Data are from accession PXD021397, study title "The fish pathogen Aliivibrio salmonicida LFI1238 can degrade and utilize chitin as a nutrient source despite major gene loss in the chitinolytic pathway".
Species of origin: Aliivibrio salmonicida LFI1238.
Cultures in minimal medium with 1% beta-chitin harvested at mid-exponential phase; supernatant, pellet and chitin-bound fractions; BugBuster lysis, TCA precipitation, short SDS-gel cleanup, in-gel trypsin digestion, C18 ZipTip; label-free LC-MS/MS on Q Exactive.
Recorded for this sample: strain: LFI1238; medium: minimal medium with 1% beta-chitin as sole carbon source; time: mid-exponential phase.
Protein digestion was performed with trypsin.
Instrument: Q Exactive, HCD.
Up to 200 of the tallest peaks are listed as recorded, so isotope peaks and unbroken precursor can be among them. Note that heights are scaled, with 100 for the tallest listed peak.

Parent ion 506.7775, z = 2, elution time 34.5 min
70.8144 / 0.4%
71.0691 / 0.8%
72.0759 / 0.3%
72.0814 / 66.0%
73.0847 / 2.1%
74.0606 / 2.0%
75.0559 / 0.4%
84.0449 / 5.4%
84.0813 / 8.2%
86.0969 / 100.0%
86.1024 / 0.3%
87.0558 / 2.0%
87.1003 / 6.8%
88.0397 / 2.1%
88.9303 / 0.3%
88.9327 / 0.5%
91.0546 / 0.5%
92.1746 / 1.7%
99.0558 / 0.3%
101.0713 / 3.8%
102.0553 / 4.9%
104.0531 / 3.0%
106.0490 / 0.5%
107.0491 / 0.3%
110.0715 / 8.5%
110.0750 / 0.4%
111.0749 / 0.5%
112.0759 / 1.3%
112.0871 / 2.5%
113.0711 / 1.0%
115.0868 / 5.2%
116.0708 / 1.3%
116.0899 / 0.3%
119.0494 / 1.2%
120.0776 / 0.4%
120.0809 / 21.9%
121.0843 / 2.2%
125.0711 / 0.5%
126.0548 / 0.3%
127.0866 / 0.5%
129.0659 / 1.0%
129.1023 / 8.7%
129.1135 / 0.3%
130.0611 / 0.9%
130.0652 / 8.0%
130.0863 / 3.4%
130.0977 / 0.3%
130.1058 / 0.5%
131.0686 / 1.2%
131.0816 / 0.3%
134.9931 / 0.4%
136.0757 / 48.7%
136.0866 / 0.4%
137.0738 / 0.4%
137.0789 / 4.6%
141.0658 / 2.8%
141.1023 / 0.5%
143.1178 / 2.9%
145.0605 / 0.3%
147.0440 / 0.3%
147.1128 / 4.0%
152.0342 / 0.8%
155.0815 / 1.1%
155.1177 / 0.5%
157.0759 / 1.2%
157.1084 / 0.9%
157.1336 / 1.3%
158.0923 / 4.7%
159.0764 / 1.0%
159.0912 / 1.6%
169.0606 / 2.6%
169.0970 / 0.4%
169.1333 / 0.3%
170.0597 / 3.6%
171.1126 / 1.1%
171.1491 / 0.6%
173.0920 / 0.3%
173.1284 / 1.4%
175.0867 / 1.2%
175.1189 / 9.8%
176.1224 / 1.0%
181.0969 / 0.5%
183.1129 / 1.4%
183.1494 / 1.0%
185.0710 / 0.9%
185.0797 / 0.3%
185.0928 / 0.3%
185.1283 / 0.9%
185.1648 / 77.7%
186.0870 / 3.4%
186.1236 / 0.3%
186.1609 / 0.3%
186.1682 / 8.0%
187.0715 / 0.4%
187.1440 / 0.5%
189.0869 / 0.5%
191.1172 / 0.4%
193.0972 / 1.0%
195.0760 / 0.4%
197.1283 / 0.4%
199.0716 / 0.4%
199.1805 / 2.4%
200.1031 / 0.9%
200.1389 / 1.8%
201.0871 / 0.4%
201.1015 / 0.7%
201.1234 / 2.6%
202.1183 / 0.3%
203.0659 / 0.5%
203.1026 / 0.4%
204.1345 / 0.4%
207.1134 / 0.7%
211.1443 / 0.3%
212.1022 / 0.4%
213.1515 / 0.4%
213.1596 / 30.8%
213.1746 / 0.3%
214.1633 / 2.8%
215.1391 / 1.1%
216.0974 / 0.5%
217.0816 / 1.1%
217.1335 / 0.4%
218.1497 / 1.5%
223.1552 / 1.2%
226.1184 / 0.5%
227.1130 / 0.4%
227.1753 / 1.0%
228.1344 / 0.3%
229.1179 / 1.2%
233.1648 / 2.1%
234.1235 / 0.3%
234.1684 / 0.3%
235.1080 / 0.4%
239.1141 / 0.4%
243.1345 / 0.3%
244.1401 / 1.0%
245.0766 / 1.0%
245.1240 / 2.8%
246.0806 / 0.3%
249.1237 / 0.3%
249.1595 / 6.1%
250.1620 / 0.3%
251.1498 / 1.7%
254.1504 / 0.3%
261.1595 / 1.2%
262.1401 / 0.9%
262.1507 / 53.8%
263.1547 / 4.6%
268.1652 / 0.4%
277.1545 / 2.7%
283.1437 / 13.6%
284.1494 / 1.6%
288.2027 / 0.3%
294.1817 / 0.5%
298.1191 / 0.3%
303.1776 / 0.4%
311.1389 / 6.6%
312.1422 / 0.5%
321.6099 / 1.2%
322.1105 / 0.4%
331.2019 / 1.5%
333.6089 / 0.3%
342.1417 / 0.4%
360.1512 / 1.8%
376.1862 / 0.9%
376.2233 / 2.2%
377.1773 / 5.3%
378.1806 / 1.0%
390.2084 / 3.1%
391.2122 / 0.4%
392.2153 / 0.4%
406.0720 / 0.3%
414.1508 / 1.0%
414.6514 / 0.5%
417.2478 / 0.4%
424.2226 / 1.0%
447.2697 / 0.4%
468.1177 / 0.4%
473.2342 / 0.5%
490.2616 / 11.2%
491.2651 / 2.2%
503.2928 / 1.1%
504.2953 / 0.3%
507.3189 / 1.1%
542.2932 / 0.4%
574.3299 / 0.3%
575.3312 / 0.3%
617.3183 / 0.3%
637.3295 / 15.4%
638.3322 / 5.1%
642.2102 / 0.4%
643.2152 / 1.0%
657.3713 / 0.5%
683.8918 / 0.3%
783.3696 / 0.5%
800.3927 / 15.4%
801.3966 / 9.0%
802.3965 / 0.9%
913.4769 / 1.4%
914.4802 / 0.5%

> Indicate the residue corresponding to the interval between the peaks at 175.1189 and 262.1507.
The observed gap, 87.0318, agrees with the residue mass of serine (S), 87.0320.

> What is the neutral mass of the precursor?
First m/z − 1.00728, then × 2: 1011.540 Da.

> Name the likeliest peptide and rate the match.
VLYFIDSR, probability 99%

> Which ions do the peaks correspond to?
86.0969 → imm L/I
185.1648 → a2
72.0814 → imm V
262.1507 → y2
136.0757 → imm Y
213.1596 → b2
120.0809 → imm F
800.3927 → y6
637.3295 → y5
283.1437 → YF-CO internal
490.2616 → y4
175.1189 → y1
801.3966 → y6 isotope
87.1003 → imm L/I isotope
311.1389 → YF internal
249.1595 → LY-CO internal
377.1773 → y3
638.3322 → y5 isotope
158.0923 → y1-NH3
137.0789 → imm Y isotope
263.1547 → y2 isotope
245.1240 → y2-NH3
214.1633 → b2 isotope
277.1545 → LY internal
201.1234 → ID-CO internal
112.0871 → imm R-NH3
376.2233 → b3
121.0843 → imm F isotope
491.2651 → y4 isotope
73.0847 → imm V isotope
233.1648 → FI-CO internal
88.0397 → imm D
360.1512 → y3-NH3
284.1494 → YF-CO internal isotope
913.4769 → y7
229.1179 → ID internal
261.1595 → FI internal
176.1224 → y1 isotope
378.1806 → y3 isotope
244.1401 → y2-H2O
424.2226 → LYF internal
802.3965 → y6 2nd isotope
376.1862 → FID internal
157.1084 → y1-H2O
914.4802 → y7 isotope
473.2342 → y4-NH3
312.1422 → YF internal isotope
783.3696 → y6-NH3
203.0659 → DS internal
129.1135 → imm R
250.1620 → LY-CO internal isotope
234.1684 → FI-CO internal isotope

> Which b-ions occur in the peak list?
b2 and b3.

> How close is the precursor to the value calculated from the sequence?
That is an error of +1.5 ppm, since the calculated m/z is 506.7767.

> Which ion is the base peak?
The ion imm L/I accounts for m/z 86.0969: the immonium ion of leucine or isoleucine.